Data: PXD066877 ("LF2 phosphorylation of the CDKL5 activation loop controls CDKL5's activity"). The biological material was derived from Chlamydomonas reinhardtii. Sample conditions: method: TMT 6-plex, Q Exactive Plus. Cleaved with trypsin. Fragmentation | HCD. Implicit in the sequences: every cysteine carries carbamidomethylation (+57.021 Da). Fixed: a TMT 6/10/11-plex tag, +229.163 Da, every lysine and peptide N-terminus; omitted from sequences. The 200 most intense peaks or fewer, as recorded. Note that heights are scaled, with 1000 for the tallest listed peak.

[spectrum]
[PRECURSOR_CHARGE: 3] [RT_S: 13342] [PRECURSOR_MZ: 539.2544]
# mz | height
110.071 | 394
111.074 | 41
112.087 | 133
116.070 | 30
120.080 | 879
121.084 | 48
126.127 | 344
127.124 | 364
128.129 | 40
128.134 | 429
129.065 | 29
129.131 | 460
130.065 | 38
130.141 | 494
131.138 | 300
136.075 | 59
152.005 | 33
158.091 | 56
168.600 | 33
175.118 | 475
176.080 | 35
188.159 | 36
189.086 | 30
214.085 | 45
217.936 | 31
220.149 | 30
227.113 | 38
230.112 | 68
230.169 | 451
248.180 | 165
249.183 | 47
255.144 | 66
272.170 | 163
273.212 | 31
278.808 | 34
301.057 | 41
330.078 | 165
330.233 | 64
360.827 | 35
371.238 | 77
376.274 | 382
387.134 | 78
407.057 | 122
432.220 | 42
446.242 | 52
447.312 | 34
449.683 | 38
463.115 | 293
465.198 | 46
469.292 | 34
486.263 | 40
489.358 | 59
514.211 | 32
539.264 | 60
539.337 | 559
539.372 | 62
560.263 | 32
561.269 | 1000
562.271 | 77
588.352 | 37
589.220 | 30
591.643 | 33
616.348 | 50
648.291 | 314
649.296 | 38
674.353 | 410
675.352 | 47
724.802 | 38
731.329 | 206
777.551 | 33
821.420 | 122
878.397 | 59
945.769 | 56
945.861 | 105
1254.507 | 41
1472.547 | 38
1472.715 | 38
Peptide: TDDIFM(+15.99)SEQER
Probability: 0.95
Lower-ranked matches: nothing close
Calculated mass: 1614.7398 Da
Matched intensity: 62%
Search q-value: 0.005
Source protein: Uncharacterized protein (CHLRE_02g145850v5, A8J0X0)
Protein positions: 440-450
Protein's organism: Chlamydomonas reinhardtii
Precursor neutral mass: 1614.741 Da
Peak annotations:
- 112.087: R-NH3 immonium
- 120.080: F immonium
- 121.084: F immonium M+1
- 126.127: tag reporter
- 127.124: tag reporter
- 128.129: tag reporter
- 128.134: tag reporter
- 129.131: tag reporter
- 130.141: tag reporter
- 131.138: tag reporter
- 158.091: y1-NH3
- 175.118: y1
- 230.169: whole tag
- 432.220: y3
- 446.242: b2
- 561.269: b3
- 562.271: b3 M+1
- 648.291: y5
- 649.296: y5 M+1
- 674.353: b4
- 675.352: b4 M+1
- 731.329: y6-CH4SO
- 821.420: b5
- 878.397: y7-CH4SO